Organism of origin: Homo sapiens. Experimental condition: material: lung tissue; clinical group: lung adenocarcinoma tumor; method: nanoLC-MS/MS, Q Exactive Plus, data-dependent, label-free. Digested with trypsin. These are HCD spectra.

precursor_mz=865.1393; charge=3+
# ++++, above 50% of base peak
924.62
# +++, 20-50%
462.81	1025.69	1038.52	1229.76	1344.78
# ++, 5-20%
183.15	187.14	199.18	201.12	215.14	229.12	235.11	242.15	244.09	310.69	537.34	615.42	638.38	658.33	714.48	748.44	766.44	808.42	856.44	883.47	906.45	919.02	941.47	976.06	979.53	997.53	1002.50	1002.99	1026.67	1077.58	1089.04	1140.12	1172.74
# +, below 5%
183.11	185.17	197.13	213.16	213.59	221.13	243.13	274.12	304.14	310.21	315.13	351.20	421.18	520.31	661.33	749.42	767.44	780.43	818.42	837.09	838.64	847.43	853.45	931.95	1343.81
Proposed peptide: (+42.01)-M(+15.99)ILNLTQSSGFNGFTPLVTLLLR (confidence 0.90)
Modifications: acetylation on the N-terminus and oxidation on M1
Mass error: -1.0 ppm
Share of listed intensity explained: 32%
Protein: E3 ubiquitin-protein ligase HUWE1 (HUWE1, Q7Z6Z7)
Location: 1803-1825
Neutral mass: 2592.396 Da
Fragment ions:
- int PLV, 310.21
- y8 2+, 462.81
- y5, 615.42
- y6, 714.48
- y8, 924.62
- b8-H2O, 941.47
- y10, 1172.74
- y11, 1229.76
- y12, 1343.81